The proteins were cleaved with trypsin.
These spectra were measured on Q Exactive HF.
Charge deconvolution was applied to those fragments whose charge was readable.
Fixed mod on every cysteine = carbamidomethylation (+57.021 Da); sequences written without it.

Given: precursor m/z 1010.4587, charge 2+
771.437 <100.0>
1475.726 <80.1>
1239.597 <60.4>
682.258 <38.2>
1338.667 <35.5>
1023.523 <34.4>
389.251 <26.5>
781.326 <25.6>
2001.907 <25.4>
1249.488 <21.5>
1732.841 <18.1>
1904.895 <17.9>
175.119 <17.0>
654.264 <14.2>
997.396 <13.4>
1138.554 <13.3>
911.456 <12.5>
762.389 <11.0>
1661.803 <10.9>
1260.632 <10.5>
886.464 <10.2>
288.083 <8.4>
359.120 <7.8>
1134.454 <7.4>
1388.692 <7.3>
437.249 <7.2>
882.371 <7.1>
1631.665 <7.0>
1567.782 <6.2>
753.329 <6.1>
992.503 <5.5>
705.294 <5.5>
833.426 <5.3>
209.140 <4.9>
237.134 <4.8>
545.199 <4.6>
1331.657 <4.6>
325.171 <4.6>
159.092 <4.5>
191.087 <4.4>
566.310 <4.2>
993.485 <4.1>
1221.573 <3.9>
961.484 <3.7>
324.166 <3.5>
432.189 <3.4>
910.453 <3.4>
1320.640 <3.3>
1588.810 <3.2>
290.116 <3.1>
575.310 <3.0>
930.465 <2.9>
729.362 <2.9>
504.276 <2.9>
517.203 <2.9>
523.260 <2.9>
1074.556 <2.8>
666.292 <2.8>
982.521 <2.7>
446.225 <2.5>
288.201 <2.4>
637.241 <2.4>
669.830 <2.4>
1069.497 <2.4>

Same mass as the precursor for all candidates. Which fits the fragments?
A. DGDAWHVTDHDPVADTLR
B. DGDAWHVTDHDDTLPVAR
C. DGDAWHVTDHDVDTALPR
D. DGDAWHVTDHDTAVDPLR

It is A, DGDAWHVTDHDPVADTLR.

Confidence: secure, 99%
Matched peaks: 771.437 = y7, 1475.726 = y13, 1239.597 = y11, 682.258 = b6, 1338.667 = y12, 1023.523 = y9, 389.251 = y3, 781.326 = b7, 1249.488 = b11, 1732.841 = y15, 1904.895 = y17, 175.119 = y1, 654.264 = a6, 997.396 = b9, 1138.554 = y10, 1661.803 = y14, 886.464 = y8, 288.083 = b3, 359.120 = b4, 1134.454 = b10, 882.371 = b8, 1631.665 = b15, 753.329 = a7, 209.140 = internal HV-CO, 237.134 = internal HV, 545.199 = b5, 159.092 = immonium W, 575.310 = y5, 729.362 = y13-H2O^2, 504.276 = y4, 517.203 = a5, 288.201 = y2, 669.830 = y12^2